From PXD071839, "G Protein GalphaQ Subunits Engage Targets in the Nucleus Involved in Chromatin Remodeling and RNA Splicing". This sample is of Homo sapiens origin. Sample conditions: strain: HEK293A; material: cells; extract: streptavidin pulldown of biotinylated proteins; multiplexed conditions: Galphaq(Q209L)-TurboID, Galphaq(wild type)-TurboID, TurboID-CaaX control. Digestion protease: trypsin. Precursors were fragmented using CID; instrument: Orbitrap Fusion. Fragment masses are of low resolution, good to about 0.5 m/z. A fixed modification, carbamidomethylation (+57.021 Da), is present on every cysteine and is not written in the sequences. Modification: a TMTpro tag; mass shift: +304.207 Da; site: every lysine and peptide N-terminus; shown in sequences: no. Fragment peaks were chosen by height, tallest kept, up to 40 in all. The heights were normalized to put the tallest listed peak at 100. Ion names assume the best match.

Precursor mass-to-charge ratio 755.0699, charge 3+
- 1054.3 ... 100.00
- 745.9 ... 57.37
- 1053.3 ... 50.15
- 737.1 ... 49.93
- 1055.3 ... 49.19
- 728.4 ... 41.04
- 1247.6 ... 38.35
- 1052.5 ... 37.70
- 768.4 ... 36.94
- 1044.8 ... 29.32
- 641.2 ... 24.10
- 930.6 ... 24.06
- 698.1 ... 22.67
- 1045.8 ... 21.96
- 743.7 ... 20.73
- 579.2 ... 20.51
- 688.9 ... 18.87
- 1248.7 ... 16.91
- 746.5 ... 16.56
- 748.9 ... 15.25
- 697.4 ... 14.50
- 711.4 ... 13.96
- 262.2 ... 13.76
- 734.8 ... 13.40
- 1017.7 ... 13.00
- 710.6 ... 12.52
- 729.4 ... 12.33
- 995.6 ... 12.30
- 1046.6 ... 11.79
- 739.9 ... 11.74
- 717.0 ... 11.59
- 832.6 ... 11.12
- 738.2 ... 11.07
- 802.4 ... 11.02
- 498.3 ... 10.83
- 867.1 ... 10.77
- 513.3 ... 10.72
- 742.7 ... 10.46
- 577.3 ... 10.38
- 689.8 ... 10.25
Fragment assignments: 498.3 b3++ | 513.3 y4 | 697.4 b13+++ | 728.4 y6 | 729.4 y6 13C | 768.4 b8++ | 832.6 b9++ | 867.1 b10-H2O++ | 995.6 b3
Rank 1: KEESHSNDQSPQIR - 99%
Modified residues: only the fixed ones | Theoretical neutral mass: 2262.1850 Da | Precursor mass error: +1.3 ppm | Cleavages seen: 5 of 13 | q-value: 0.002 | From protein: Echinoderm microtubule-associated protein-like 4 (EML4, Q9HC35) | Neutral mass: 2262.188 Da | Order not shown by the fragments: K1-E3, S4-D8, P11-I13